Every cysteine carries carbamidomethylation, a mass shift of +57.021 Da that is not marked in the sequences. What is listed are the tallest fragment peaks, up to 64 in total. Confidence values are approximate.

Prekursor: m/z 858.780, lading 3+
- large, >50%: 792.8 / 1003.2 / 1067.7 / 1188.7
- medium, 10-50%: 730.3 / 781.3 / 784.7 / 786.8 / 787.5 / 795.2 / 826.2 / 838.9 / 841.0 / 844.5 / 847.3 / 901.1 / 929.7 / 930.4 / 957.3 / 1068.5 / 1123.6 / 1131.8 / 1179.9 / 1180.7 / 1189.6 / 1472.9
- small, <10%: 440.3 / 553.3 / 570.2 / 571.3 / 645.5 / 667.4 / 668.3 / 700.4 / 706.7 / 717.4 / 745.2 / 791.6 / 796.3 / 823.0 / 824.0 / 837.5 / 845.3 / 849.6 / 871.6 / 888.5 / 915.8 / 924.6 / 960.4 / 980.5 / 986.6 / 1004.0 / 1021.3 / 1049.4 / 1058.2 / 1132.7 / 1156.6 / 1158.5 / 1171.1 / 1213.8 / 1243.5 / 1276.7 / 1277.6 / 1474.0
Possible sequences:
1) VVNQEFGIVEGLMTTVHATTATQK	90%
Formula: C112H184N30O37S | Bond coverage: 11 of 23 | Protein: Glyceraldehyde-3-phosphate dehydrogenase (KP509_13G026600, A0A8T2TGG8) | Position in protein: 257-280 | Organism: Ceratopteris richardii | Measured neutral mass: 2573.318 Da | Residues the ladder does not order: G11-L12, T14-K24
Fragment matches: 1158.5 y11, 645.5 y12²⁺, 730.3 y14²⁺, 795.2 y15²⁺, 844.5 y16²⁺, 901.1 y17²⁺, 929.7 y18²⁺, 1003.2 y19²⁺, 1067.7 y20²⁺, 1131.8 y21²⁺, 1188.7 y22²⁺, 792.8 y22³⁺, 570.2 b5, 717.4 b6, 986.6 b9, 553.3 b5-NH3

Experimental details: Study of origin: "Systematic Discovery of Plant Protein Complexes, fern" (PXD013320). Source organism: Ceratopteris richardii. Sample details: run type: fraction series; material: frond extract; extract: native extract, size exclusion chromatography. Proteins were cut into peptides with trypsin. Instrument of acquisition: Orbitrap Fusion. Fragment tolerance: 0.5 m/z.